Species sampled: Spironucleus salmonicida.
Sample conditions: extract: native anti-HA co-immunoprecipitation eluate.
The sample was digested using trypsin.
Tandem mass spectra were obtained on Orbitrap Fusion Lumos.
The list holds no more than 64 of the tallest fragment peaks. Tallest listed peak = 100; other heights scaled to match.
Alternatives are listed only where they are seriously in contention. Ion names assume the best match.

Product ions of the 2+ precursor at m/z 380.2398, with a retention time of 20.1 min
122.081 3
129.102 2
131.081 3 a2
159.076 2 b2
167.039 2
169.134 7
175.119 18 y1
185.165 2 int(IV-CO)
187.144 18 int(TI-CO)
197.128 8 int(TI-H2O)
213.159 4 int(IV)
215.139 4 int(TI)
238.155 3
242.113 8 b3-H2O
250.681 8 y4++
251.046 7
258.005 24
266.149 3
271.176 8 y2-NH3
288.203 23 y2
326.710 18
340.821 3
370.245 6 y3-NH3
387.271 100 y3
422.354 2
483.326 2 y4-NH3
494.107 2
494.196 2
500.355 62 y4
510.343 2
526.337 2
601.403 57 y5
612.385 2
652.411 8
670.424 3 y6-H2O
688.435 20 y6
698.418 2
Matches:
* ASTIVLR (firm)
Modifications: none
Chemical formula: C33H62N10O10
Intensity explained: 79%
Cleavages seen: 6 of 6
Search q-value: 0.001
From protein: CCT-beta (SS50377_19164, V6LCP1)
Protein's organism: Spironucleus salmonicida
Residues the ladder does not order: none